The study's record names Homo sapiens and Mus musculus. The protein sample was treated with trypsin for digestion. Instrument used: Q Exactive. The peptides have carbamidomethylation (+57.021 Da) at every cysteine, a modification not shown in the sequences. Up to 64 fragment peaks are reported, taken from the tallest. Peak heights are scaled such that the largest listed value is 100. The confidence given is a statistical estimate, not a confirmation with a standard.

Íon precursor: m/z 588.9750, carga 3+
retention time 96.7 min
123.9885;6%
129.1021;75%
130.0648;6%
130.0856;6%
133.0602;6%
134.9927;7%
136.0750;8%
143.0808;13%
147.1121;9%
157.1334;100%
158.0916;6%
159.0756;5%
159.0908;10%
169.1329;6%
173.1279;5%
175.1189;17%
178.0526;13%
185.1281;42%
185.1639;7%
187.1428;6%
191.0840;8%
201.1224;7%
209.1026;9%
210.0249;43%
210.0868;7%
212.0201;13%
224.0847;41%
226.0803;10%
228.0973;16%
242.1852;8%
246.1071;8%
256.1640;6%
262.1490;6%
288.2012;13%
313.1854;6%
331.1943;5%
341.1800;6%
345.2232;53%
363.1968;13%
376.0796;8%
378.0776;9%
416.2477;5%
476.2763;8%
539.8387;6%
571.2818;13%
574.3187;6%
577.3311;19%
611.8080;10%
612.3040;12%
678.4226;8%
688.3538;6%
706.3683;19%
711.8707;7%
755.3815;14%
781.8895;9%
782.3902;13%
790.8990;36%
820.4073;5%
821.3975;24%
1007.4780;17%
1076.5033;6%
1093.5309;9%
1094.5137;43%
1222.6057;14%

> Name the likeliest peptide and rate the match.
AIASSLKSWN(deam)ETLTSR - almost certain

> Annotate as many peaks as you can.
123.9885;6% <n/a>
129.1021;75% <n/a>
130.0648;6% <n/a>
130.0856;6% <n/a>
133.0602;6% <n/a>
134.9927;7% <n/a>
136.0750;8% <n/a>
143.0808;13% <n/a>
147.1121;9% <n/a>
157.1334;100% <a2>
158.0916;6% <y1-NH3>
159.0756;5% <int. AS>
159.0908;10% <imm. W>
169.1329;6% <n/a>
173.1279;5% <int. SL-CO>
175.1189;17% <y1>
178.0526;13% <n/a>
185.1281;42% <b2>
185.1639;7% <n/a>
187.1428;6% <n/a>
191.0840;8% <n/a>
201.1224;7% <int. SL>
209.1026;9% <n/a>
210.0249;43% <n/a>
210.0868;7% <n/a>
212.0201;13% <n/a>
224.0847;41% <n/a>
226.0803;10% <n/a>
228.0973;16% <int. ASS-H2O>
242.1852;8% <int. LK>
246.1071;8% <int. ASS>
256.1640;6% <b3>
262.1490;6% <y2>
288.2012;13% <n/a>
313.1854;6% <n/a>
331.1943;5% <n/a>
341.1800;6% <n/a>
345.2232;53% <n/a>
363.1968;13% <y3>
376.0796;8% <n/a>
378.0776;9% <n/a>
416.2477;5% <int. SSLK>
476.2763;8% <y4>
539.8387;6% <n/a>
571.2818;13% <n/a>
574.3187;6% <n/a>
577.3311;19% <y5>
611.8080;10% <y10(2+)>
612.3040;12% <y10(2+) isotope>
678.4226;8% <n/a>
688.3538;6% <y6-H2O>
706.3683;19% <y6>
711.8707;7% <y12(2+)>
755.3815;14% <y13(2+)>
781.8895;9% <y14-H2O(2+)>
782.3902;13% <y14-NH3(2+)>
790.8990;36% <y14(2+)>
820.4073;5% <n/a>
821.3975;24% <y7>
1007.4780;17% <y8>
1076.5033;6% <y9-H2O>
1093.5309;9% <n/a>
1094.5137;43% <y9>
1222.6057;14% <y10>

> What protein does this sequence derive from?
ATP synthase peripheral stalk subunit d, mitochondrial (ATP5PD, O75947, Homo sapiens), residues 26 to 41.